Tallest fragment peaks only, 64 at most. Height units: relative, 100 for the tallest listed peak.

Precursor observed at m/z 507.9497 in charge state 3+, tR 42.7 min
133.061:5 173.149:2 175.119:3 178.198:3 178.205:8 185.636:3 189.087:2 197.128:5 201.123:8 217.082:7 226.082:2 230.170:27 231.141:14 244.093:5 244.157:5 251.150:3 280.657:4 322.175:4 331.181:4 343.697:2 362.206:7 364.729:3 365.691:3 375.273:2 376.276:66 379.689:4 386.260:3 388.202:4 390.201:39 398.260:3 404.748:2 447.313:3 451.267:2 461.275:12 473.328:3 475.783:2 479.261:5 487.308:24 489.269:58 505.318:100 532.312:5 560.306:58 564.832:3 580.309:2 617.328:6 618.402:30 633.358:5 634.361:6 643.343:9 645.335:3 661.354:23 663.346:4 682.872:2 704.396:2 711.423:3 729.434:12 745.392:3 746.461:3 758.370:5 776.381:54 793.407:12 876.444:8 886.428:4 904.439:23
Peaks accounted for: 376.276 is y1, 505.318 is y2, 618.402 is y3, 746.461 is y4, 390.201 is b1, 489.269 is b2, 560.306 is b3, 661.354 is b4, 776.381 is b5, 904.439 is b6, 487.308 is y2-H2O, 244.157 is y2-H2O^2, 729.434 is y4-NH3, 364.729 is y4-H2O^2, 643.343 is b4-H2O, 758.370 is b5-H2O, 886.428 is b6-H2O, 362.206 is a1, 461.275 is a2, 532.312 is a3, 633.358 is a4, 876.444 is a6, 189.087 is internal-TD-CO, 217.082 is internal-TD, 244.093 is internal-DQ, 230.170 is intact tag
Candidates, best first:
* (tmt)-C(cam)VATDQLEK(tmt) (0.99)
Mods: a TMT 6/10/11-plex tag on the N-terminus, carbamidomethylation on C1 and a TMT 6/10/11-plex tag on K9
Formula: C59[13C]8H114N14[15N]2O21S
Theoretical neutral mass: 1520.8274 Da
Error: -0.1 ppm
Bond coverage: 8 of 8
Order not shown by the fragments: none

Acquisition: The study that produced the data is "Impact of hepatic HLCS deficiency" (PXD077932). The sample was taken from Mus musculus. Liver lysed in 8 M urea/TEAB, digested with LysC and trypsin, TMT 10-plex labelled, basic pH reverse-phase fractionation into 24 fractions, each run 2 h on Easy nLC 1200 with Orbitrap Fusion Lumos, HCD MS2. Experimental condition: run type: fraction series; material: liver; genotype: Hlcs floxed; time: 24 h fasted; tmt mix: eGFP-injected control and iCre-injected Hlcs liver knockout; fraction: 14. Digestion enzyme: trypsin. For these measurements the instrument was Orbitrap Fusion Lumos and fragmentation was done by HCD.